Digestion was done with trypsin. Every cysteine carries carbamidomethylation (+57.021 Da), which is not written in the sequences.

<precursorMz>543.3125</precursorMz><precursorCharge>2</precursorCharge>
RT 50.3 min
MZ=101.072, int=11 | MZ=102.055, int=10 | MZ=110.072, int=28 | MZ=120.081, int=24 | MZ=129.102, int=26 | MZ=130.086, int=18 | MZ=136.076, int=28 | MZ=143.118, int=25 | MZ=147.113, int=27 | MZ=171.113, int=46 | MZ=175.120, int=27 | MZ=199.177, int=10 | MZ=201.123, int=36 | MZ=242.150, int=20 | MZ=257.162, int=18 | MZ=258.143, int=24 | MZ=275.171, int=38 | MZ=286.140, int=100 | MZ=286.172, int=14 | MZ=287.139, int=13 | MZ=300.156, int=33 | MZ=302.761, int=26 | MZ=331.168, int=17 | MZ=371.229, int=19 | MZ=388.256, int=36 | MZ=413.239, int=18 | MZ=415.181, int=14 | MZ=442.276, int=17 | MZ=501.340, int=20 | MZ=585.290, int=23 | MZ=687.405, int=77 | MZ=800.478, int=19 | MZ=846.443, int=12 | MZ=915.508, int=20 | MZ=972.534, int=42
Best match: LGDIGEIIQK
Est. probability: 0.99
Precursor mass error: -2.2 ppm | Bond coverage: 8 of 9 | Observed mass: 1084.610 Da
Peak labels: y1 at 147.113, y2 at 275.171, y3 at 388.256, y4 at 501.340, y6 at 687.405, y7 at 800.478, y8 at 915.508, y9 at 972.534, b2 at 171.113, b3 at 286.140, b6 at 585.290, y1-H2O at 129.102, y1-NH3 at 130.086, y2-H2O at 257.162, y3-NH3 at 371.229, a2 at 143.118, a3 at 258.143, internal IQ at 242.150, internal IGE at 300.156, internal IGEI at 413.239, internal DIGE at 415.181, imm Q at 101.072, imm E at 102.055